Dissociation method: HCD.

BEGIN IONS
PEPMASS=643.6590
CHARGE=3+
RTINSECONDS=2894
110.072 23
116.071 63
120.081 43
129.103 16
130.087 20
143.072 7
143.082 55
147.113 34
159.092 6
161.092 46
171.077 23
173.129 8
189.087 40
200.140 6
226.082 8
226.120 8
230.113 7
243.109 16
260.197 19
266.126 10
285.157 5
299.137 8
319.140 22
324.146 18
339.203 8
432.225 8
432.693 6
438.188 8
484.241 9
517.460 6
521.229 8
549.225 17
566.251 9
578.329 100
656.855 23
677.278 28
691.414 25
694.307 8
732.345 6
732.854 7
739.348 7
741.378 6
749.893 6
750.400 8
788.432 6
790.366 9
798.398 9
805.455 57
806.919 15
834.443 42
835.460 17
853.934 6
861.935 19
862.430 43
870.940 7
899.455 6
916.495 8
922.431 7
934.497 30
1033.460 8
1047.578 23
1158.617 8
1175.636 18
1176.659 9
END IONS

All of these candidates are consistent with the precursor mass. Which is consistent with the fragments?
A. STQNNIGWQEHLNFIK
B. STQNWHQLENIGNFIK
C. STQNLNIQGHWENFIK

Option B.

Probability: 0.99
Fragment annotation: immonium H (110.072); immonium F (120.081); y1-H2O (129.103); y1-NH3 (130.087); y1 (147.113); immonium W (159.092); a2 (161.092); b2-H2O (171.077); b2 (189.087); int(TQ) (230.113); int(QN) (243.109); y2 (260.197); int(HQ) (266.126); int(NIG) (285.157); b3-H2O (299.137); int(GNF) (319.140); int(WH) (324.146); int(IGNF) (432.225); b7-H2O^2+ (432.693); int(NWH) (438.188); y5 (578.329); y11^2+ (656.855); y6 (691.414); y12-NH3^2+ (741.378); y12^2+ (749.893); y12^2+ isotope (750.400); y7-NH3 (788.432); y13-NH3^2+ (798.398); y7 (805.455); y13^2+ (806.919); y14-H2O^2+ (861.935); y14-NH3^2+ (862.430); y14^2+ (870.940); y8-H2O (916.495); y8 (934.497); y9 (1047.578); y10-NH3 (1158.617); y10 (1175.636)